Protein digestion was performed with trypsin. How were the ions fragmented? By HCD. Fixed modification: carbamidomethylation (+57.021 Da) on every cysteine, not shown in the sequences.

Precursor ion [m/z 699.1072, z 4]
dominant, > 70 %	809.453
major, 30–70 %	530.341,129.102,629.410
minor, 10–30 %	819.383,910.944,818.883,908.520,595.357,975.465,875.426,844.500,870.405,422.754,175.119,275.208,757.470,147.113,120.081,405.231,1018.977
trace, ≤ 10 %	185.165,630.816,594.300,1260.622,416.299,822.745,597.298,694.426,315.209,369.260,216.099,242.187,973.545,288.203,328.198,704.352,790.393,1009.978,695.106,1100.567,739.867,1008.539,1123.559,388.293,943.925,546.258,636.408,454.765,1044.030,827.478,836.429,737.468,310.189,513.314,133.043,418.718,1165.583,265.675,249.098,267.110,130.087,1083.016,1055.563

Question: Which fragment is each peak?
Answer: {"y1 +R": 175.119, "y2 +L": 288.203, "y3 +K": 416.299, "y4 +N": 530.341, "y4 2+": 265.675, "y5 +V": 629.410, "y5 2+": 315.209, "y6 +Q": 757.470, "y7 +S": 844.500, "y7 2+": 422.754, "y8 +E": 973.545, "y18 2+": 1044.030, "y19 2+ +L": 1100.567, "y21 3+ +HE": 822.745, "b3 +KAQ": 328.198, "b5 +HE": 594.300, "b7 +LE": 836.429, "b7 2+": 418.718, "b14 2+": 818.883, "b14 3+": 546.258, "b15 2+ +I": 875.426, "b16 2+ +A": 910.944, "b17 2+ +E": 975.465, "b18 2+ +S": 1018.977, "b19 2+ +Q": 1083.016, "y4-NH3": 513.314, "y7-NH3": 827.478, "b3-H2O": 310.189, "b18-H2O 2+": 1009.978, "SQ internal": 216.099, "KL internal": 242.187, "HE-H2O internal": 249.098, "HE internal": 267.110, "b14 2+ iso1": 819.383}

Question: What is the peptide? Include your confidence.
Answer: KAQHELEEAEERADIAESQVNKLR
P(correct): 0.99
Runners-up: none close